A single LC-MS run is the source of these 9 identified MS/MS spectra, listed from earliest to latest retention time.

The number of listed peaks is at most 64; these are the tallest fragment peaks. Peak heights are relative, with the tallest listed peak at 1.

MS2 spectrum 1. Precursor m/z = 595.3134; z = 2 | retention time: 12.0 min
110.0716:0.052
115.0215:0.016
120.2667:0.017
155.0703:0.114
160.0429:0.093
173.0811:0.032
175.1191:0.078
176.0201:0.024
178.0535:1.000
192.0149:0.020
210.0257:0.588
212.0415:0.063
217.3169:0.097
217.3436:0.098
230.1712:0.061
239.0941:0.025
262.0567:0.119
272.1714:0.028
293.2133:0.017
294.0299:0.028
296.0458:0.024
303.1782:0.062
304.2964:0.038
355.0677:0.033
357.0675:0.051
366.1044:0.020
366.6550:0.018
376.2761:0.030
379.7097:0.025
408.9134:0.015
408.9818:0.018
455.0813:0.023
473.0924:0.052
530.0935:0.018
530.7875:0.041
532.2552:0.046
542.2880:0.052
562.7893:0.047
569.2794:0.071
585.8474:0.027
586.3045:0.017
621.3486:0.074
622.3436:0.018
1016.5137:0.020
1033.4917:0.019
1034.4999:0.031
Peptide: (+229.16)-YLDHEQR [90%]
Intensity explained: 13%
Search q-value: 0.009
Protein: Protein phosphatase 2, regulatory subunit B'', alpha (Ppp2r3a, A0A0G2K6D1)
Organism: Rattus norvegicus
Order not shown by the fragments: Y1-D3
Ions assigned: imm(H) 110.0716, y1 175.1191, tag ion 230.1712, y2 303.1782, b4++ 379.7097, y4 569.2794, precursor-H2O++ 586.3045, b3 621.3486

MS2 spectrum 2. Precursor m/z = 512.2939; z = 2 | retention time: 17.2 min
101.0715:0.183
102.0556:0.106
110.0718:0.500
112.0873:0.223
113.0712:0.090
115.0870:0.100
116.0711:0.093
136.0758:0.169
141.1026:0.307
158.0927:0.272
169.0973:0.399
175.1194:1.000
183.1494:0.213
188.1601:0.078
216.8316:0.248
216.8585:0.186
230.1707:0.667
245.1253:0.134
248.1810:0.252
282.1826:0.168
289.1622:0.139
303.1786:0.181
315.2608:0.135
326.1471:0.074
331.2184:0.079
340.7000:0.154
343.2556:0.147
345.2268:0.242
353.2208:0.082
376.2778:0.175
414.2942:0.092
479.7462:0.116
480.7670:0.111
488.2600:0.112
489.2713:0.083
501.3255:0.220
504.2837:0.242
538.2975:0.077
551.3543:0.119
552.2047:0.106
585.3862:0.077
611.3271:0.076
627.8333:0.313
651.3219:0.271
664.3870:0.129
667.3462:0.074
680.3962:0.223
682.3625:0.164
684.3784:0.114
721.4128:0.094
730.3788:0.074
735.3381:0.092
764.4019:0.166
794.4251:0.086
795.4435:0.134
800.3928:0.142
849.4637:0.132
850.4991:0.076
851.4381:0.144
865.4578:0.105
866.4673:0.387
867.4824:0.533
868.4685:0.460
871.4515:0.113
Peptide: (+229.16)-TGLYGQR [95%]
Intensity explained: 27%
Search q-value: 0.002
Protein: DNA-binding protein SMUBP-2 (Ighmbp2, Q9EQN5)
Organism: Rattus norvegicus
Order not shown by the fragments: G2-L3
Ions assigned: imm(Q) 101.0715, imm(R-NH3) 112.0873, imm(Y) 136.0758, y1-NH3 158.0927, y1 175.1194, tag ion 230.1707, y2 303.1786, b1 331.2184, b3 501.3255, b4 664.3870, b5 721.4128, b6 849.4637

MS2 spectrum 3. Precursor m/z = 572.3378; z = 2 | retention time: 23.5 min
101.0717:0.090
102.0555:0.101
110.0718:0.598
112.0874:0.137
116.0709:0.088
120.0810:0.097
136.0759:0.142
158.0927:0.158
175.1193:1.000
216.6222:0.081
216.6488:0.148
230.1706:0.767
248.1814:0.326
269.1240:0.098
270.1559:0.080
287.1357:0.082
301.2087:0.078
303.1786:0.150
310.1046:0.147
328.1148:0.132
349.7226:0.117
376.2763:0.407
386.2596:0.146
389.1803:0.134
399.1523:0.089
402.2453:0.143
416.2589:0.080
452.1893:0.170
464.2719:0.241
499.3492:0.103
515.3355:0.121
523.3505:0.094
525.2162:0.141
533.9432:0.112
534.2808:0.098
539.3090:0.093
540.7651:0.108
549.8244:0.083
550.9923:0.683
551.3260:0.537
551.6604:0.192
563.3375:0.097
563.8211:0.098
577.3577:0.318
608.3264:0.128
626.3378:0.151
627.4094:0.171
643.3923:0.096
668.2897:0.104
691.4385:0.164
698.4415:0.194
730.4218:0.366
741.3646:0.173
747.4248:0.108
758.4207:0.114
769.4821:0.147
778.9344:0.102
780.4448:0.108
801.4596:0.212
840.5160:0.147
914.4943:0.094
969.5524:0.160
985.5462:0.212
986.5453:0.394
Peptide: (+229.16)-GVLQAAAER [99%]
Intensity explained: 30%
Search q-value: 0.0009
Protein: Gem-associated protein 5 (Gemin5, D3ZGD0)
Organism: Rattus norvegicus
Order not shown by the fragments: G1-V2
Ions assigned: imm(Q) 101.0717, imm(E) 102.0555, imm(R-NH3) 112.0874, y1-NH3 158.0927, y1 175.1193, tag ion 230.1706, y2-NH3 287.1357, b2 386.2596, b3 499.3492, precursor-H2O++ 563.3375, precursor-NH3++ 563.8211, b4 627.4094, b5 698.4415, y7 758.4207, b6 769.4821, b7 840.5160, b8 969.5524

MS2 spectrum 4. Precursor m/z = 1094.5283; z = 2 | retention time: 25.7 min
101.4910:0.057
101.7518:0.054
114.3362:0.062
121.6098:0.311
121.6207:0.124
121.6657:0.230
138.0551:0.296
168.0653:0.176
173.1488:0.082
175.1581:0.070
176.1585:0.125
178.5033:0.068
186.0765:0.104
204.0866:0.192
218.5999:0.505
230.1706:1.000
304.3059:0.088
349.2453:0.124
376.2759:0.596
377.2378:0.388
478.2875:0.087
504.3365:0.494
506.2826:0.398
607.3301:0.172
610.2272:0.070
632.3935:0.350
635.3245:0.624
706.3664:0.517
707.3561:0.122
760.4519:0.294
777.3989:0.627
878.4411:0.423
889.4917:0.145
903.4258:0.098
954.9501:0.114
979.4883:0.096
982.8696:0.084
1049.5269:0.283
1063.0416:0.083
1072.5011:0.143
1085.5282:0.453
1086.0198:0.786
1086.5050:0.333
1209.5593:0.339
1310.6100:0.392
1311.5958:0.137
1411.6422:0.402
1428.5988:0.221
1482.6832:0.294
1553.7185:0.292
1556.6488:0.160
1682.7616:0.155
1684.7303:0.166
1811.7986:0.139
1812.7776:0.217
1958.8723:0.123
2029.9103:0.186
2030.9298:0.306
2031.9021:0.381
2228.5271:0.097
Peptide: (+229.16)-FEEAATTC(+57.02)C(+57.02)EQQQK(+229.16) [99%]
Intensity explained: 69%
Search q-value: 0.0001
Protein: Afamin (Afm, P36953)
Organism: Rattus norvegicus
Order not shown by the fragments: none
Ions assigned: tag ion 230.1706, a1 349.2453, y1 376.2759, b1 377.2378, a2 478.2875, y2 504.3365, b2 506.2826, a3 607.3301, y3 632.3935, b3 635.3245, b4 706.3664, y4 760.4519, b5 777.3989, b6 878.4411, y5 889.4917, b7 979.4883, y6 1049.5269, precursor-H2O++ 1085.5282, precursor-NH3++ 1086.0198, y7 1209.5593, y8 1310.6100, y9 1411.6422, b10 1428.5988, y10 1482.6832, y11 1553.7185, b11 1556.6488, y12 1682.7616, b12 1684.7303, y13 1811.7986, b13 1812.7776

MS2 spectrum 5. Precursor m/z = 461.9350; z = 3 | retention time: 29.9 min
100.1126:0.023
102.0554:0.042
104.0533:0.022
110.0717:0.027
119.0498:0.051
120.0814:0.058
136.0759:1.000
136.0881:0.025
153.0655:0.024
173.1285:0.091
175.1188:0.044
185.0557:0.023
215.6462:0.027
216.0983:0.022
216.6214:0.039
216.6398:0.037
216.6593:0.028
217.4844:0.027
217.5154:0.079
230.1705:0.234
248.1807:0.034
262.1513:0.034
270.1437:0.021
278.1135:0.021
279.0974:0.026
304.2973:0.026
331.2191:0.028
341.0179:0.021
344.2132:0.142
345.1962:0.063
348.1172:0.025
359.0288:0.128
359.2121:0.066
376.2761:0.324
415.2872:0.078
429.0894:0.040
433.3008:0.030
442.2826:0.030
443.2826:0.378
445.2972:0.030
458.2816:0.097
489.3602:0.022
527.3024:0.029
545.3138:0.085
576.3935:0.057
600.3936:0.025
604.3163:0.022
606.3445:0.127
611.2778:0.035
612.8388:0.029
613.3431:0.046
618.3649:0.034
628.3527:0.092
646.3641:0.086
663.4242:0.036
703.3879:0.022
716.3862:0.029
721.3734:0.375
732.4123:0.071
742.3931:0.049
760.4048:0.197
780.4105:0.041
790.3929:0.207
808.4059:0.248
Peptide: (+229.16)-NVYDSISK(+229.16) [99%]
Intensity explained: 60%
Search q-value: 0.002
Order not shown by the fragments: I6-S7
Ions assigned: imm(Y) 136.0759, tag ion 230.1705, int YD 279.0974, b1 344.2132, y1 376.2761, a2 415.2872, b2 443.2826, y2-H2O 445.2972, y3 576.3935, b3 606.3445, y4 663.4242, b4 721.3734, a5 780.4105, b5-H2O 790.3929, b5 808.4059

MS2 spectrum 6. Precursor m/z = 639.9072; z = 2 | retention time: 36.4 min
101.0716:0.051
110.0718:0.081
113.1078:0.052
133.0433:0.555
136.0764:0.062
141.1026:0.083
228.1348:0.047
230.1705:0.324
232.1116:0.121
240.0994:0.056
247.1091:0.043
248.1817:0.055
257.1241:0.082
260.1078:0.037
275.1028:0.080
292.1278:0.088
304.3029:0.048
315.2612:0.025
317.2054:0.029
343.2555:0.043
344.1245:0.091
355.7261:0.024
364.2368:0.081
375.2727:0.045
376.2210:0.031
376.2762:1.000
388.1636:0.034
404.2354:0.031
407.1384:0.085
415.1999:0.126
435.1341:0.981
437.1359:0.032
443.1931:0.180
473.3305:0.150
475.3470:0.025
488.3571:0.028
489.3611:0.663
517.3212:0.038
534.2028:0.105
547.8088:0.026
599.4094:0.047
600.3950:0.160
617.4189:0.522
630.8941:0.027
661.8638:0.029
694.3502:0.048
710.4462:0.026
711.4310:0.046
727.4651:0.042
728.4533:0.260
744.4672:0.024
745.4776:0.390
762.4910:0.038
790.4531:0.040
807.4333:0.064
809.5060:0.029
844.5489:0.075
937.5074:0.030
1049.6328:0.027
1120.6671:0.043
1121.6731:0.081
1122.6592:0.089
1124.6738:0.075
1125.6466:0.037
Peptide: (+229.16)-SSISSVLK(+229.16) [95%]
Intensity explained: 27%
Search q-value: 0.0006
Order not shown by the fragments: S4-V6
Ions assigned: tag ion 230.1705, b1 317.2054, y1 376.2762, b2 404.2354, y2 489.3611, b3 517.3212, precursor-H2O++ 630.8941, y5 762.4910, b6 790.4531

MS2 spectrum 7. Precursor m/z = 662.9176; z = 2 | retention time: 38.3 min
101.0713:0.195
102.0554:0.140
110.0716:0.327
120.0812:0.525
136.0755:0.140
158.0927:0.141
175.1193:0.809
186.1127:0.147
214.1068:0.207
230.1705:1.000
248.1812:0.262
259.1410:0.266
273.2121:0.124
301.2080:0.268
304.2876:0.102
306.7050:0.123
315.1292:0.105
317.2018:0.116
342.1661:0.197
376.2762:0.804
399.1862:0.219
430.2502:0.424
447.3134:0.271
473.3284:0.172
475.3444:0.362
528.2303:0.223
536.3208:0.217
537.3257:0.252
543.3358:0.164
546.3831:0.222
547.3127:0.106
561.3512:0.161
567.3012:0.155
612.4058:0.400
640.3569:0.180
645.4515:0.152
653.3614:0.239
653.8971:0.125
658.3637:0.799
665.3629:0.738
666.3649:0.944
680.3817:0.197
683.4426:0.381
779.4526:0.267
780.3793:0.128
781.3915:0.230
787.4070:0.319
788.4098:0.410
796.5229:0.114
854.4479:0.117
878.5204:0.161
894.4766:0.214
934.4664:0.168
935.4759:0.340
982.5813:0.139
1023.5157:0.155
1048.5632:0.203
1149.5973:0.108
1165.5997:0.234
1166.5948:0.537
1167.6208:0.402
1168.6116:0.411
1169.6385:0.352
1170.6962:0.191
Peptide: (+229.16)-SYSLVVAK(+229.16) [90%]
Intensity explained: 19%
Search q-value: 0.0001
Protein: Erythrocyte membrane protein band 4.1-like 2 (Epb41l2, A0A0G2K162)
Organism: Rattus norvegicus
Order not shown by the fragments: Y2-S3
Ions assigned: imm(Y) 136.0755, tag ion 230.1705, b1 317.2018, y1 376.2762, y2 447.3134, y3 546.3831, b3 567.3012, y4 645.4515, b4 680.3817, b5 779.4526, b6 878.5204

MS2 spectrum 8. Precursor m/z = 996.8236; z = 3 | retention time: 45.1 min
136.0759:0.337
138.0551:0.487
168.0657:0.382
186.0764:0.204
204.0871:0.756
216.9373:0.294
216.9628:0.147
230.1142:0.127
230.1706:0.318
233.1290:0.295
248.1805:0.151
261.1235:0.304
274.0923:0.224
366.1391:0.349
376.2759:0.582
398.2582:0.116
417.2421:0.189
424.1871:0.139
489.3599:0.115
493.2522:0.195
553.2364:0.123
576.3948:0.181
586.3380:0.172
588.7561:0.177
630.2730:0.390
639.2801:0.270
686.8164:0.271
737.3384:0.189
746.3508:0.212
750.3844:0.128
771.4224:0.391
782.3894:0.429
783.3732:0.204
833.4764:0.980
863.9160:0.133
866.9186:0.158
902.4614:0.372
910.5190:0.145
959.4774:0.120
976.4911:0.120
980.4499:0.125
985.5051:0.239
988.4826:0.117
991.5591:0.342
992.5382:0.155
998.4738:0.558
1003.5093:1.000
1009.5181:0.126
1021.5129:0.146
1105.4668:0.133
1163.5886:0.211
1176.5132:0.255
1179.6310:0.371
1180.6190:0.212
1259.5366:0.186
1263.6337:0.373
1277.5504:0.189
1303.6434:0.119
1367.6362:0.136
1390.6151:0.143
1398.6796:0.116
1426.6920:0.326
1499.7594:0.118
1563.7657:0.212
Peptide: (+229.16)-NIEGQMTPYYPVGM(+15.99)GNGTPC(+57.02)SLK(+229.16) [90%]
Intensity explained: 34%
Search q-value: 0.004
Protein: Endoplasmic reticulum lectin (Erlec1, A6JQD3)
Organism: Rattus norvegicus
Order not shown by the fragments: N1-E3, G4-Q5, P8-Y9, P11-T18, P19-C20
Ions assigned: imm(Y) 136.0759, tag ion 230.1706, y1 376.2759, y5++ 417.2421, int PYY 424.1871, y2 489.3599, y3 576.3948, b3 586.3380, b5 771.4224, y5 833.4764, b6 902.4614, b7-H2O 985.5051, b7 1003.5093, b9 1263.6337, b10 1426.6920

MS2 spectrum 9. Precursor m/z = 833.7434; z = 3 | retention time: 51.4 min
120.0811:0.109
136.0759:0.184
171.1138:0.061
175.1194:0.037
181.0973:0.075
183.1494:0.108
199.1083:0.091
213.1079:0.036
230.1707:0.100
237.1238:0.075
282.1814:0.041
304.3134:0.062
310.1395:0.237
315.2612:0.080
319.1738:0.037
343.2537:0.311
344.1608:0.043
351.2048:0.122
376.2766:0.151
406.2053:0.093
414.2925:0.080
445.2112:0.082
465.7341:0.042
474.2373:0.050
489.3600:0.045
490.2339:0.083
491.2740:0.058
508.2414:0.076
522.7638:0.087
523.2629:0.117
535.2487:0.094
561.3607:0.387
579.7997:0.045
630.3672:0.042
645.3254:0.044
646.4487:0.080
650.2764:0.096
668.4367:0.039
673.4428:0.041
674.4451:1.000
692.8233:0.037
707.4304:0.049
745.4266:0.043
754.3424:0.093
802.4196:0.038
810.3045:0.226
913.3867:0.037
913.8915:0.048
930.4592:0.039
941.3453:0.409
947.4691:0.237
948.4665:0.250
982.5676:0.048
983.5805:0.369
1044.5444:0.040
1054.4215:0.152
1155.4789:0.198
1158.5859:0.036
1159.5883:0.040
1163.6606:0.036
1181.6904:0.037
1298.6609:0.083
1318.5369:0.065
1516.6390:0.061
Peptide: (+229.16)-LAFLPPDPTYTLMC(+57.02)DESGSR [99%]
Intensity explained: 67%
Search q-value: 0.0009
Protein: Alpha/beta hydrolase domain-containing protein 17B (Abhd17b, Q6AY17)
Organism: Rattus norvegicus
Order not shown by the fragments: P5-D7, P8-T9, G18-S19
Ions assigned: imm(F) 120.0811, imm(Y) 136.0759, int PT-CO 171.1138, y1 175.1194, int PT-H2O 181.0973, int PT 199.1083, tag ion 230.1707, int PPD 310.1395, a1 315.2612, y3 319.1738, b1 343.2537, y4 406.2053, b2 414.2925, int PPDPT 508.2414, y5 535.2487, b3 561.3607, a4 646.4487, y6 650.2764, b4 674.4451, y7 810.3045, y16++ 913.3867, y16++ iso1 913.8915, y8 941.3453, b7 983.5805, y9 1054.4215, y10 1155.4789, b9-H2O 1163.6606, b9 1181.6904, y11 1318.5369, y13 1516.6390

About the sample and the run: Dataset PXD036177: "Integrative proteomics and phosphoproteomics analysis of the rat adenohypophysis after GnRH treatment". Organism: Rattus norvegicus. The sample: material: adenohypophysis; multiplexed conditions: negative control and GnRH (gonadorelin) treated. Protein digestion was performed with trypsin. Instrument: Q Exactive HF, HCD.